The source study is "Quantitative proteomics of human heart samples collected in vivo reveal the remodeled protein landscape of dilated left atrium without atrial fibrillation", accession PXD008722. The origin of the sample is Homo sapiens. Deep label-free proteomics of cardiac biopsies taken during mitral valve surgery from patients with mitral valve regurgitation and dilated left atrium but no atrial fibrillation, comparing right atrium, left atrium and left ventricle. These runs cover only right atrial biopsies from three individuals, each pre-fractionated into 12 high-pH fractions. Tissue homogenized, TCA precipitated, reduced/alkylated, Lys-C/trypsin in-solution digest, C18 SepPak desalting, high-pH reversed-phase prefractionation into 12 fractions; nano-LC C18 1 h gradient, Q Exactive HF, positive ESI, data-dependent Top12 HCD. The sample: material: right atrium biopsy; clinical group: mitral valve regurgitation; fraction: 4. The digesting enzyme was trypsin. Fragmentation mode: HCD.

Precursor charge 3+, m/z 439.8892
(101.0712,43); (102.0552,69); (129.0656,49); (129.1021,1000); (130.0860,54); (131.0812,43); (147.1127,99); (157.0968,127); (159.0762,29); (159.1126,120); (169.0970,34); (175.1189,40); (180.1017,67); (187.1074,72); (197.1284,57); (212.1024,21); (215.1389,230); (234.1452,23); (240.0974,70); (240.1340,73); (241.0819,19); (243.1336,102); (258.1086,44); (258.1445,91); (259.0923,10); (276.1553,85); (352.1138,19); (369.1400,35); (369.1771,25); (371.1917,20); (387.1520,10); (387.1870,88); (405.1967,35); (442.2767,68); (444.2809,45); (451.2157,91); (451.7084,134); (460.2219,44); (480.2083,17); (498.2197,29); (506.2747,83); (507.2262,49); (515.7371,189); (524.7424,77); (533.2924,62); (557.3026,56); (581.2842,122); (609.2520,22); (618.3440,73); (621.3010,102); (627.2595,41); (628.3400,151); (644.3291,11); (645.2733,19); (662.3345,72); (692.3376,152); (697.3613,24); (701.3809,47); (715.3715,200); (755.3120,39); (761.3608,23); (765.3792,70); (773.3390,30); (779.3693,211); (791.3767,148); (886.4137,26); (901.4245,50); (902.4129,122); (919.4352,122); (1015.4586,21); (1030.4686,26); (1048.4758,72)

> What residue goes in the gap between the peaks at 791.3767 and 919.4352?
Gap 128.0585: glutamine (Q), residue mass 128.0586.

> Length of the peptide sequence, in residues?
The peptide has 11 residues.

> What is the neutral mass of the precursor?
Neutral mass = 3 × (m/z − 1.00728) = 1316.646 Da.

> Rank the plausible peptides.
GVLEQEEKEEK
Match confidence: firm
Competing matches: none

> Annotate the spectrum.
immonium Q at 101.07 | immonium E at 102.06 | a2 at 129.10 | y1-NH3 at 130.09 | y1 at 147.11 | b2 at 157.10 | int(LE-CO) at 215.14 | int(EQ-H2O) at 240.10 | int(EE-H2O) at 241.08 | int(LE) at 243.13 | int(EQ) at 258.11 | y2-H2O at 258.14 | int(EE) at 259.09 | y2 at 276.16 | int(EQE-H2O) at 369.14 | int(LEQ) at 371.19 | int(EQE) at 387.15 | y3-H2O at 387.19 | y3 at 405.20 | y7-H2O^2+ at 451.22 | y7-NH3^2+ at 451.71 | y7^2+ at 460.22 | y8-H2O^2+ at 515.74 | y8^2+ at 524.74 | y4 at 533.29 | y9^2+ at 581.28 | y5-H2O at 644.33 | y5 at 662.33 | y6 at 791.38 | y7-H2O at 901.42 | y7-NH3 at 902.41 | y7 at 919.44 | y8-H2O at 1030.47 | y8 at 1048.48

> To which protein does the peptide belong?
Calmegin (CLGN, O14967), residues 517 to 527.

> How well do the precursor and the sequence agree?
By calculation the m/z is 439.8893, which means an error of -0.2 ppm.

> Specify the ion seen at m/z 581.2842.
Ion: y9^2+. m/z: 581.2842. Corresponds to the last 9 residues (LEQEEKEEK), charge 2+.